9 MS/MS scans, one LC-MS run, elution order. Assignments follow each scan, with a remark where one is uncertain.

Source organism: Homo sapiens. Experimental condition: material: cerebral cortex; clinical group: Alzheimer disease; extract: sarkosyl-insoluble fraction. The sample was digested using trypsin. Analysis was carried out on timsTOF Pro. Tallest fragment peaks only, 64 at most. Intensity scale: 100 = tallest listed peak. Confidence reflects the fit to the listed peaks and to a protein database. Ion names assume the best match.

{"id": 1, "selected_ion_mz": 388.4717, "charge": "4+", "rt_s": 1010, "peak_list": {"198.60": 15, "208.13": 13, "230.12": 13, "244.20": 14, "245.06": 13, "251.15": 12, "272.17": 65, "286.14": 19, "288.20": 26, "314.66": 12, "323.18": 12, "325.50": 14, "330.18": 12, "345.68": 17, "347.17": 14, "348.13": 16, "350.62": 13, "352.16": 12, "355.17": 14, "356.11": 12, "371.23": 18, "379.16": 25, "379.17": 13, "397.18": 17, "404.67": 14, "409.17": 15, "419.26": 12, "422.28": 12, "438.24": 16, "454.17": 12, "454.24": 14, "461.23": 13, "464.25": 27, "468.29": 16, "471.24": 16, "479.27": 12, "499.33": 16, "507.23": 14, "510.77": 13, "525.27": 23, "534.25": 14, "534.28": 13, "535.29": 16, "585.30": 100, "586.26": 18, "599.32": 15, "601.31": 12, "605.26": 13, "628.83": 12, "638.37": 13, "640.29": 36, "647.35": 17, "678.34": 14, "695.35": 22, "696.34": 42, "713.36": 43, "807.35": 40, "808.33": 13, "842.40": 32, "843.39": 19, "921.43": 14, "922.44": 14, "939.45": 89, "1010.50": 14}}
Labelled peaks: 272.17 -> y2; 585.30 -> y5; 713.36 -> y6; 842.40 -> y7; 939.45 -> y8; 534.28 -> y9^2; 371.23 -> b3; 438.24 -> y4-H2O; 695.35 -> y6-H2O; 696.34 -> y6-NH3; 461.23 -> y8-H2O^2; 525.27 -> y9-H2O^2
Candidates, best first:
  IKELKPEQET[Dehydrated]TPR - weak
  IKELKPEQETT[Dehydrated]PR - weak
  IKELKPEQE[Dehydrated]TTPR - very weak
Localization is not certain.

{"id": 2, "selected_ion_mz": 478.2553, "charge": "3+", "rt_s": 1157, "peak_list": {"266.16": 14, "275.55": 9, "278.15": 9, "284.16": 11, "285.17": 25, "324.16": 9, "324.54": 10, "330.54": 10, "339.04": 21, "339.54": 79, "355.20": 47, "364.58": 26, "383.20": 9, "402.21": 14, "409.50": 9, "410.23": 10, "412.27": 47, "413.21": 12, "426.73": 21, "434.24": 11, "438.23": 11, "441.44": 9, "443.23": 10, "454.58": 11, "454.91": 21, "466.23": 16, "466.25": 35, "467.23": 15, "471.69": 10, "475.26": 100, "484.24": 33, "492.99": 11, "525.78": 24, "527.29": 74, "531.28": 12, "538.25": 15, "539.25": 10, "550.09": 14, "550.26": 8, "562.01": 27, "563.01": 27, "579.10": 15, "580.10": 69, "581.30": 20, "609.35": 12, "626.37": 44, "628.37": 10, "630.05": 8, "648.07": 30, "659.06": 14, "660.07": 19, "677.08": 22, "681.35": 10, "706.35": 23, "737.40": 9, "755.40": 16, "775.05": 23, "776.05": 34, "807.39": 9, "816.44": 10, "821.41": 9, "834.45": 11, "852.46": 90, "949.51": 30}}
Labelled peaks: 412.27 -> y3; 527.29 -> y4; 626.37 -> y5; 755.40 -> y6; 852.46 -> y7; 426.73 -> y7^2; 949.51 -> y8; 475.26 -> y8^2; 525.78 -> y9^2; 681.35 -> y12^2; 454.58 -> y12^3; 383.20 -> b4; 484.24 -> b5; 581.30 -> b6; 807.39 -> b8; 737.40 -> y6-H2O; 834.45 -> y7-H2O; 466.25 -> y8-H2O^2; 466.23 -> b5-H2O; 355.20 -> a4; 324.16 -> int. PPE; 413.21 -> int. DT[Dehydrated]LT; 538.25 -> int. PPEVD; 706.35 -> int. PEVDHK
Candidates, best first:
  ADT[Dehydrated]LTPPEVDHKK - weak
  AD[Dehydrated]TLTPPEVDHKK - very weak
Localization is not certain.

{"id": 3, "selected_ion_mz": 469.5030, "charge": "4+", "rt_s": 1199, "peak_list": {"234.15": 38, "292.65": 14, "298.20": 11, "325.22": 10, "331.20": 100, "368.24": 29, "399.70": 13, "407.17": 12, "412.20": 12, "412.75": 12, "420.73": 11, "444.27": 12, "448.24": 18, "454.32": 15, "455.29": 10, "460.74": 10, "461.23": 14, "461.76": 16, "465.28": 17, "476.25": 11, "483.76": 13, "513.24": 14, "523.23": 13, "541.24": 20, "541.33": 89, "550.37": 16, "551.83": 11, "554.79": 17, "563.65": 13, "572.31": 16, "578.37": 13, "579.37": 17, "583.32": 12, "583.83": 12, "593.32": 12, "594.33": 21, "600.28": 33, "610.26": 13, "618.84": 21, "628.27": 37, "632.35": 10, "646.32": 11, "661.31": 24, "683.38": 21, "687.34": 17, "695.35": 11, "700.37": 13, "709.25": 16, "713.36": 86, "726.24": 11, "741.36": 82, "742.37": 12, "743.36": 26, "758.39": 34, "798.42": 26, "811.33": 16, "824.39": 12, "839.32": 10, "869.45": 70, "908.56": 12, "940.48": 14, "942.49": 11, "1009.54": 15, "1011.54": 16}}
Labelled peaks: 234.15 -> y2; 331.20 -> y3; 541.33 -> y5; 908.56 -> y9; 563.65 -> y15^3; 726.24 -> b6; 839.32 -> b7; 412.20 -> b4-H3PO4; 541.24 -> b5-H3PO4; 628.27 -> b6-H3PO4; 741.36 -> b7-H3PO4; 869.45 -> b8-H3PO4; 483.76 -> b9-H3PO4^2; 554.79 -> b11-H3PO4^2; 618.84 -> b12-H3PO4^2; 811.33 -> a7; 578.37 -> int. PAAKPL
Candidates, best first:
  ADS[Phospho]RESLKPAAKPLPSK - strong
  ADSRES[Phospho]LKPAAKPLPSK - very weak
Localization is not certain.
Matched intensity: 42%

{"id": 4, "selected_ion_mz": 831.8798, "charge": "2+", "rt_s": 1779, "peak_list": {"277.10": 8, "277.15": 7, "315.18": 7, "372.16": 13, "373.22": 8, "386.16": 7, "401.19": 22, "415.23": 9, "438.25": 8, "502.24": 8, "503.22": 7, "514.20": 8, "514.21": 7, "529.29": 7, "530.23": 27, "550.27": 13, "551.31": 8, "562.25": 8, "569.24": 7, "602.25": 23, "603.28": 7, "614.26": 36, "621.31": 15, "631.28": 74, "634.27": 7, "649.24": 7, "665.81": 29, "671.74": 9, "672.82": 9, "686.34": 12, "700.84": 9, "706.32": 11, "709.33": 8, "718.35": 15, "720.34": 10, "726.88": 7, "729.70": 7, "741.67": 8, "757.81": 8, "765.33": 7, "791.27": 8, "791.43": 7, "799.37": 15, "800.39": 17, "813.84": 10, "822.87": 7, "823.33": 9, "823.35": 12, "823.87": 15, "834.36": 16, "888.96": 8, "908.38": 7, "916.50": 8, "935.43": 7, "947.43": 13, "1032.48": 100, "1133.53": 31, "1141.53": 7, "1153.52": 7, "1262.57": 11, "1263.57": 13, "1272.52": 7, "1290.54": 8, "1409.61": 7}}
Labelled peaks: 373.22 -> y3; 621.31 -> y5; 935.43 -> y8; 1032.48 -> y9; 1133.53 -> y10; 1262.57 -> y11; 401.19 -> b3; 530.23 -> b4; 631.28 -> b5; 799.37 -> b7; 1290.54 -> b11; 800.39 -> y7-CH4SO; 1272.52 -> b11-H2O; 502.24 -> a4; 603.28 -> a5; 1263.57 -> y11 13C
Candidates, best first:
  [Formyl]-QLMETPANEM[Oxidation]TPTR - strong
Matched intensity: 43%

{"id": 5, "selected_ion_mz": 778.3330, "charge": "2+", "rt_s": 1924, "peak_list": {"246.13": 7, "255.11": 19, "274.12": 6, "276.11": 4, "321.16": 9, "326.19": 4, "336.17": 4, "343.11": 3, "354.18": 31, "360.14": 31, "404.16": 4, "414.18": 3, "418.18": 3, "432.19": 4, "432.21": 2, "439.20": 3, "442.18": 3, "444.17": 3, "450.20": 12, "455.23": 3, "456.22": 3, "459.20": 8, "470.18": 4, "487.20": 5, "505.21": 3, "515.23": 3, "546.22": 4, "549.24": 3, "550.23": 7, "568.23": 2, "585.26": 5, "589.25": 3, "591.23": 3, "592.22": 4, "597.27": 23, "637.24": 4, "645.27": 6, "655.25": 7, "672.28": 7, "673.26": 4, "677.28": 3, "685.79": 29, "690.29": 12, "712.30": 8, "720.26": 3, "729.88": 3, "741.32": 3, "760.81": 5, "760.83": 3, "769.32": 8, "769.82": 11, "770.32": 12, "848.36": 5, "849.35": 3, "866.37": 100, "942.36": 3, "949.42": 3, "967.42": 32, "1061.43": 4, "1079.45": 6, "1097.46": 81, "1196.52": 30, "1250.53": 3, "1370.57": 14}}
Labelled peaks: nothing assigned
Candidates, best first: no confident match

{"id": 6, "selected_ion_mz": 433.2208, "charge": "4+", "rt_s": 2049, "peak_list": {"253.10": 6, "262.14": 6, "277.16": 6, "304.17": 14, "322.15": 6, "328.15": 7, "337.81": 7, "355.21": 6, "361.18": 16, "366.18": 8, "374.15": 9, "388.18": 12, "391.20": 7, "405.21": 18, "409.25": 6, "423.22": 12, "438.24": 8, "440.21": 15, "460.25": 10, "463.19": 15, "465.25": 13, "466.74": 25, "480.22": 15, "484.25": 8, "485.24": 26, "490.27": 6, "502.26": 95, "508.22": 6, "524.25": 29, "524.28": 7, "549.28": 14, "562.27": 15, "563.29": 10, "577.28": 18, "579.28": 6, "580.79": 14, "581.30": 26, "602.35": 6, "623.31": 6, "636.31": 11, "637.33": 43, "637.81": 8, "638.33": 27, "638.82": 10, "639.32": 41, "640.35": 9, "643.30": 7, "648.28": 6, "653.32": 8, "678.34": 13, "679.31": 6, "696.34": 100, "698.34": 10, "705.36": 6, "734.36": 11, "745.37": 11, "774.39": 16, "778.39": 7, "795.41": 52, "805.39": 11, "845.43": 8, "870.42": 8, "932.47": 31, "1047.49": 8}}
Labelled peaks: 304.17 -> y2; 405.21 -> y3; 502.26 -> y4; 639.32 -> y5; 696.34 -> y6; 795.41 -> y7; 932.47 -> y8; 466.74 -> y8^2; 1047.49 -> y9; 524.25 -> y9^2; 580.79 -> y10^2; 637.81 -> y11^2; 778.39 -> b14^2; 388.18 -> y3-NH3; 484.25 -> y4-H2O; 485.24 -> y4-NH3; 678.34 -> y6-H2O; 679.31 -> y6-NH3; 734.36 -> y13-NH3^2; 253.10 -> int. DH; 328.15 -> int. PTE; 440.21 -> int. PNLD; 465.25 -> int. LDHV; 480.22 -> int. NLDH; 577.28 -> int. PNLDH
Candidates, best first:
  AC[Propionamide]LPNLDHVGHPTER - very strong
Matched intensity: 59%

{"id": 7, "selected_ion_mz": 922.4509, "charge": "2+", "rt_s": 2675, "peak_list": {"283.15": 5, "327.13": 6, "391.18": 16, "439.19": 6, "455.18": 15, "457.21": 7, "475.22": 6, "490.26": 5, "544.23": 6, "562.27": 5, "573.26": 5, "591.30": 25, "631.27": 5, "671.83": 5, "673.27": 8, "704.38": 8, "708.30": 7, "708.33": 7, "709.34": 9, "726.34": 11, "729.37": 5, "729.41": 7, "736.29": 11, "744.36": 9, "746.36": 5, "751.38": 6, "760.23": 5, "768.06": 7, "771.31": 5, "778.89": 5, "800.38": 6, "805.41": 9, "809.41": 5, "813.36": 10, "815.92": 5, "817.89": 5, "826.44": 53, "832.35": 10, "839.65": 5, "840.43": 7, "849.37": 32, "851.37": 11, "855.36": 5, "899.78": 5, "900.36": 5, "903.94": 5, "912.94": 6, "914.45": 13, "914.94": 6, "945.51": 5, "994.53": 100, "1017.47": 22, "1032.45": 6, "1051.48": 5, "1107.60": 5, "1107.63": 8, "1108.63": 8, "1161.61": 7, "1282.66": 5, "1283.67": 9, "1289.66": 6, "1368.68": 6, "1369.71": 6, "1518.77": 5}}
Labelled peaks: 826.44 -> y8; 994.53 -> y10; 1107.60 -> y11; 1368.68 -> y13; 778.89 -> y15^2; 475.22 -> b5; 736.29 -> b7; 849.37 -> b8; 1017.47 -> b10; 809.41 -> y8-NH3; 805.41 -> y16-H2O^2; 457.21 -> b5-H2O; 544.23 -> b6-H2O; 832.35 -> b8-NH3; 912.94 -> precursor-H2O^2
Candidates, best first:
  SQASTSC[Propionamide]LPAPPAESVAR selected as M+1 - weak

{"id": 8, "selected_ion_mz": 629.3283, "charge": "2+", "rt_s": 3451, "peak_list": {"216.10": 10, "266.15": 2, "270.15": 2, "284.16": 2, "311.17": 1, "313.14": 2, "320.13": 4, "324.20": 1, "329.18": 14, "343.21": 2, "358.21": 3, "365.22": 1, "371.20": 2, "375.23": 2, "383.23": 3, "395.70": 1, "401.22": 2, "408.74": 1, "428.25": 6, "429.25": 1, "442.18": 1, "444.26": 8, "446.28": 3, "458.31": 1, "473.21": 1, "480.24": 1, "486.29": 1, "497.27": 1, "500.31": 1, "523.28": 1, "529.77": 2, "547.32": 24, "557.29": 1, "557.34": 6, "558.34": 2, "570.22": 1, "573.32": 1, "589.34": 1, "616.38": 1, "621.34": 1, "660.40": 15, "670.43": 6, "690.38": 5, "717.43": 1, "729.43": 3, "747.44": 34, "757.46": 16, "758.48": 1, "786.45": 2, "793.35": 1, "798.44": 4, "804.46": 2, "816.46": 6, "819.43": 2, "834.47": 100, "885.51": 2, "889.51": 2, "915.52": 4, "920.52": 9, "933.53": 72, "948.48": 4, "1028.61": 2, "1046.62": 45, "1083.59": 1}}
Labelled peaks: 343.21 -> y3; 444.26 -> y4; 557.34 -> y5; 670.43 -> y6; 757.46 -> y7; 920.52 -> y8; 1083.59 -> y9; 320.13 -> b3-H2O; 570.22 -> b5-H2O
Candidates, best first:
  SSYYSLLTAPR - strong
Matched intensity: 12%

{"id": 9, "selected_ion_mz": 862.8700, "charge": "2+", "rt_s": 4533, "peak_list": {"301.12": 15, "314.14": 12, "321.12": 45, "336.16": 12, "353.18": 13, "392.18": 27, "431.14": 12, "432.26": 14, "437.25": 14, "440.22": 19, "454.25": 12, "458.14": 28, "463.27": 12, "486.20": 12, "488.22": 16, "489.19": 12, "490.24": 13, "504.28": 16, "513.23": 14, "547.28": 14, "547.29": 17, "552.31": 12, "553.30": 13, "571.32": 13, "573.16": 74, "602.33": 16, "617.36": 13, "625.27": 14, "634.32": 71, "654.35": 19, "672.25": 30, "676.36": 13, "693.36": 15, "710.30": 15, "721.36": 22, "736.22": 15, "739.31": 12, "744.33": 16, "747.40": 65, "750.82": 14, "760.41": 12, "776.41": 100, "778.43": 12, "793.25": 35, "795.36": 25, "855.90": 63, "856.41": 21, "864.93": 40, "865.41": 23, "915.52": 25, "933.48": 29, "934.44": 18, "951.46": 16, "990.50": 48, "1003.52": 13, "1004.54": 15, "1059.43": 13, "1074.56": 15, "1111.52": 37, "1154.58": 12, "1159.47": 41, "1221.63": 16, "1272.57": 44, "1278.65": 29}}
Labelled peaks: 321.12 -> y2; 672.25 -> y5; 392.18 -> b3; 721.36 -> b6-H2O
Candidates, best first:
  LYDVTFENAGMYQC[Propionamide] - weak